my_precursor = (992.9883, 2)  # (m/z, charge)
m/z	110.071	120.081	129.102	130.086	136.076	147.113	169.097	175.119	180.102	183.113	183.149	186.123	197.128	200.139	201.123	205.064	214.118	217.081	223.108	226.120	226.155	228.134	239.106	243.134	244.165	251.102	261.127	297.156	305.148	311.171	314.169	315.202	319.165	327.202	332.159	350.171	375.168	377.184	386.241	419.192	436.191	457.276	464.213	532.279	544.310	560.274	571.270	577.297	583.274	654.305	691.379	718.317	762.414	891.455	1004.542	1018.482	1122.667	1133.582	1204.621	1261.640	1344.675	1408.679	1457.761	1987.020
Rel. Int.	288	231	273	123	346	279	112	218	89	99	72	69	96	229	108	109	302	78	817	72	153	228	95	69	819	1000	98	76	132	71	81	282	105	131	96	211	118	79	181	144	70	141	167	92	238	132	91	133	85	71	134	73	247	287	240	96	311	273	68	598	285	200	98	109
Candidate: SYVNLM[Oxidation]GAELEAFSAAAPK
P(correct): 0.99
Modifications: oxidation on M6 | Molecular formula: C88H137N21O29S | Calculated mass: 1983.9612 Da | Error: +0.4 ppm | Explained intensity: 79% | Bond coverage: 17 of 18 | Residues the ladder does not order: S1-Y2
Fragment assignments: F immonium (120.081), y1-H2O (129.102), y1-NH3 (130.086), Y immonium (136.076), y1 (147.113), internal-AP (169.097), internal-VN-CO (186.123), internal-NL-CO (200.139), internal-M[Oxidation]G (205.064), internal-VN (214.118), a2 (223.108), y2-H2O (226.155), internal-NL (228.134), internal-EL (243.134), y2 (244.165), b2 (251.102), internal-LM[Oxidation] (261.127), internal-AAAP (311.171), internal-AEL (314.169), y3 (315.202), internal-VNL (327.202), b3-H2O (332.159), b3 (350.171), internal-NLM[Oxidation] (375.168), internal-YVN (377.184), y4 (386.241), y5 (457.276), b4 (464.213), y6 (544.310), b5-NH3 (560.274), b5 (577.297), y7 (691.379), y8 (762.414), y9 (891.455), y10 (1004.542), y11 (1133.582), y12 (1204.621), y13 (1261.640), y14-CH4SO (1344.675), y14 (1408.679), y15-CH4SO (1457.761)

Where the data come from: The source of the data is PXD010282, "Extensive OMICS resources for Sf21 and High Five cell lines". Species listed for the study: Spodoptera frugiperda and Trichoplusia ni. Sample details: strain: Sf21; material: cells; extract: tryptic peptides, high pH reversed-phase prefractionated; method: MaxQuant Andromeda peak list, HCD FTMS. The protein sample was treated with trypsin for digestion. Note that fragments of known charge are reported as if singly charged.